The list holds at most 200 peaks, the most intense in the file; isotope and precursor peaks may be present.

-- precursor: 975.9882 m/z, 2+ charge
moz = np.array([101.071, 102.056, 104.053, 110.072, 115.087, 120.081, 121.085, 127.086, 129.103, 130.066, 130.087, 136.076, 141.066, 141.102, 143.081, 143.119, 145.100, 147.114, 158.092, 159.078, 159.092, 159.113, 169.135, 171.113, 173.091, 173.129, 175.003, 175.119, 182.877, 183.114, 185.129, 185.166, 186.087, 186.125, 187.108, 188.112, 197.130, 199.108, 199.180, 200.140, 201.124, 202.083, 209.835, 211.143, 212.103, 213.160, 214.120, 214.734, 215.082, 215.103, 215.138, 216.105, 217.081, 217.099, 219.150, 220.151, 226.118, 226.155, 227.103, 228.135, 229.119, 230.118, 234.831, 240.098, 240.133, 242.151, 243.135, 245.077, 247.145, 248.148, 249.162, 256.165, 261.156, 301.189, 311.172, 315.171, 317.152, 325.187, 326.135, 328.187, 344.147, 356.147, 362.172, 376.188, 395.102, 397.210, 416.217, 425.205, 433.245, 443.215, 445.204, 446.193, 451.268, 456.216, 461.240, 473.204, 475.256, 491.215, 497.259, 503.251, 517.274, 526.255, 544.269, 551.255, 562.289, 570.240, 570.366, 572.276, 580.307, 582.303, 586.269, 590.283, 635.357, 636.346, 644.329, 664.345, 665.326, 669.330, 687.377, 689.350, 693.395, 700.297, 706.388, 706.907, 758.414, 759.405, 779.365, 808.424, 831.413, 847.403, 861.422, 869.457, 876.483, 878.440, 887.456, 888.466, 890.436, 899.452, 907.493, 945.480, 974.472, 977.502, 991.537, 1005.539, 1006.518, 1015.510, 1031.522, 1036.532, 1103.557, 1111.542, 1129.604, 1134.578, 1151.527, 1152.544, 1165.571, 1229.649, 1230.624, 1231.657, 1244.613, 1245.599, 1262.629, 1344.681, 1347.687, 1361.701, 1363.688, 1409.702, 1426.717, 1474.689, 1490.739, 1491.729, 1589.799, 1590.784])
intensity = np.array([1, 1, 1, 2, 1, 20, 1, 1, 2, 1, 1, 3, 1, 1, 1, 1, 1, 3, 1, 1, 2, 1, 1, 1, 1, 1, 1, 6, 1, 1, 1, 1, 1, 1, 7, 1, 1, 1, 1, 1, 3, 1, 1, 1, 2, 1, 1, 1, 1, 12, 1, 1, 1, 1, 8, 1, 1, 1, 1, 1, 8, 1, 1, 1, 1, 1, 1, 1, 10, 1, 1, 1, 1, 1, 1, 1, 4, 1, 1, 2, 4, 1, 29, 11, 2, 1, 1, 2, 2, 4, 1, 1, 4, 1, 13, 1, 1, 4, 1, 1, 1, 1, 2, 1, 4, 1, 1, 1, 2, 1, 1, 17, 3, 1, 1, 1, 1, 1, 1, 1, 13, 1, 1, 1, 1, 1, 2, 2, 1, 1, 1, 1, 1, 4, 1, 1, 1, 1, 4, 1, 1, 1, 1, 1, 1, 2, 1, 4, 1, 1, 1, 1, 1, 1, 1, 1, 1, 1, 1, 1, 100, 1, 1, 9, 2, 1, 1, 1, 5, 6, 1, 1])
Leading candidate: DVFVEVPEEVDLEYLR - secure, 99%
Intensity explained: 75%
Backbone bonds with an ion: 13 of 15
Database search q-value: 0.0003
Species: Trypanosoma brucei
Order taken from the database: D1-V2, Y14-L15
Peaks accounted for: y(10) (1262.629) | b(3) (362.172) | F immonium (120.081) | b(5) (590.283) | y(5) (693.395) | b(4) (461.240) | b(2) (215.103) | internal FVE (376.188) | internal VF (247.145) | y(11) (1361.701) | internal VE (229.119) | internal VF-CO (219.150) | a(2) (187.108) | y(1) (175.119) | y(12) (1490.739) | y(3) (451.268) | y(7) (907.493) | a(5) (562.289) | internal EVD (344.147) | y(8) (1036.532) | Y immonium (136.076) | internal VE-CO (201.124) | y(6) (808.424) | a(4) (433.245) | y(4) (580.307) | internal VEV (328.187) | y(9) (1165.571) | internal PEE (356.147) | F immonium+i (121.085) | b(5)-H2O (572.276) | b(6) (689.350) | internal EVD-H2O (326.135) | E immonium (102.056) | internal PE (227.103) | y(1)-NH3 (158.092) | internal LE-CO (215.138) | internal VFVE (475.256) | y(10)-NH3 (1245.599) | internal VF-CO+i (220.151) | y(10)-H2O (1244.613) | y(13) (1589.799) | y(11)-NH3 (1344.681) | internal VF+i (248.148) | a(2)+i (188.112) | internal VP (197.130) | b(2)+i (216.105) | internal PEEVD (570.240) | internal VP-CO (169.135) | internal LE (243.135) | internal PE-CO (199.108)

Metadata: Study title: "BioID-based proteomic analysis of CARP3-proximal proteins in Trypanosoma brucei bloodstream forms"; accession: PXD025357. Sample: Trypanosoma brucei. Sample conditions: material: cells; time: bloodstream form. Proteolytic enzyme: trypsin. The mass spectrometer used for acquisition was Q Exactive. The peak lists were processed by MaxQuant, which moves fragments of known charge to their 1+ m/z.